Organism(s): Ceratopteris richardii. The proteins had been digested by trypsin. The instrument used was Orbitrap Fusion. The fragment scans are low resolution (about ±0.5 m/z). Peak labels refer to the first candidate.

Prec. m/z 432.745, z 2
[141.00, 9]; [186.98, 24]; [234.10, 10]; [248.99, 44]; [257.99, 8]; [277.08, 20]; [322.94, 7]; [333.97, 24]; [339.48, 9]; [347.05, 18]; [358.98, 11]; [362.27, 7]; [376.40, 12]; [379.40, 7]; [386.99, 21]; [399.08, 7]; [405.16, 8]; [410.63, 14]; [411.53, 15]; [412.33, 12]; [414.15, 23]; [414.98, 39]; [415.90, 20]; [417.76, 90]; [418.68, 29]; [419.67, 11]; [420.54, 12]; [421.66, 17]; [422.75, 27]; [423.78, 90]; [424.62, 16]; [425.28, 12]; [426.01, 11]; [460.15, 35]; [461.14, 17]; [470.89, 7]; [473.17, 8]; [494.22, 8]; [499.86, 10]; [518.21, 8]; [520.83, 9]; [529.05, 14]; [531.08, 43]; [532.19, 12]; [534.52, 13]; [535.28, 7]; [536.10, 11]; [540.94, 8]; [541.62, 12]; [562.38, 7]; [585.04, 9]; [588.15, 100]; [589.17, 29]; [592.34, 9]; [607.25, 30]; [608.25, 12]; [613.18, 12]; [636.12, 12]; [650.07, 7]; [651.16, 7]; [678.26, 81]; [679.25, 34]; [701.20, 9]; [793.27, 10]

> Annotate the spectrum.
[(234.10, "y2 +SK"), (347.05, "y3 +I"), (460.15, "y4 +L"), (607.25, "y5 +F"), (678.26, "y6 +A"), (793.27, "y7 +D"), (186.98, "b2 +AD"), (257.99, "b3 +A"), (405.16, "b4 +F"), (518.21, "b5 +L"), (386.99, "b4-H2O"), (613.18, "b6-H2O"), (423.78, "prec-H2O++"), (608.25, "y5 iso1"), (679.25, "y6 iso1")]

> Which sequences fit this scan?
ADAFLISK (confident)

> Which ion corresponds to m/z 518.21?
At m/z 518.21: b5, corresponding to the first 5 residues (ADAFL), charge 1+.